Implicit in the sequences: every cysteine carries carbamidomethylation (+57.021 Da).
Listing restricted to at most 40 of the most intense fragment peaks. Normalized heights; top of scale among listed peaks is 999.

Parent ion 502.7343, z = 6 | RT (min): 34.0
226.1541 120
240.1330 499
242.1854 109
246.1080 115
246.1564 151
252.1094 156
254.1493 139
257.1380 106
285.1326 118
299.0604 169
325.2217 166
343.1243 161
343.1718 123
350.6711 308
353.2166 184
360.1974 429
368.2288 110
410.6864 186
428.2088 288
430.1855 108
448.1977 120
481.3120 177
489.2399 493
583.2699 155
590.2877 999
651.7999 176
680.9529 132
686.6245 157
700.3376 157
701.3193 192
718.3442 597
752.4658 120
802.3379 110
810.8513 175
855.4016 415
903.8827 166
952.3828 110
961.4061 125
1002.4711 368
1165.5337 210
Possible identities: {"DSGTIKPAAIHNGEGTCHYFHQTENAR": 0.90}
Molecular formula: C127H191N41O43S
Monoisotopic mass: 3010.3740 Da
Intensity explained: 85%
From protein: Putative Nitrite oxidoreductase, alpha subunit (NITMOv2_4538, A0A0K2GJY5)
Position in protein: 515-541
Measured neutral mass: 3010.362 Da
Explained peaks: y2 = 246.16, y3 = 360.20, y4 = 489.24, y5 = 590.29, y6 = 718.34, y7 = 855.40, y7(2+) = 428.21, y8 = 1002.47, y9 = 1165.53, y9(2+) = 583.27, y10(2+) = 651.80, y13(2+) = 810.85, y15(2+) = 903.88, y17(3+) = 686.62, y3-NH3 = 343.17, y6-H2O = 700.34, y6-NH3 = 701.32, y6-H2O(2+) = 350.67, y13-NH3(2+) = 802.34, y16-NH3(2+) = 952.38, b4-H2O = 343.12, internal-KP = 226.15, internal-PAA = 240.13, internal-IK = 242.19, internal-SGT = 246.11, internal-HN = 252.11, internal-FH-CO = 257.14, internal-FH = 285.13, internal-PAAI = 353.22, internal-KPAA = 368.23, internal-HYF = 448.20

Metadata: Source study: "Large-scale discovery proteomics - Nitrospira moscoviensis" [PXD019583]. The sample was obtained from Nitrospira moscoviensis. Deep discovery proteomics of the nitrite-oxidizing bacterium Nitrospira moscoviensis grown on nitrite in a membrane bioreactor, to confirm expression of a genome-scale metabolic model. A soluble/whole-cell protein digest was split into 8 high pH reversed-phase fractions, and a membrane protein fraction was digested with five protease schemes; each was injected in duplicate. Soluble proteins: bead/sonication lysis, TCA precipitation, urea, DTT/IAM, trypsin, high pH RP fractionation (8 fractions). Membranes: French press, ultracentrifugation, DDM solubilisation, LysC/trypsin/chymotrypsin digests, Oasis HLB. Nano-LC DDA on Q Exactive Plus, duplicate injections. The sample: run type: fraction series; strain: M-1; genome: NZ_CP011801.1; material: cells; medium: NOB mineral salts medium with nitrite; setting: membrane bioreactor, steady state; extract: soluble protein fraction, high pH reversed-phase fractionated; fraction: high pH fraction 8. The enzyme used for digestion was trypsin.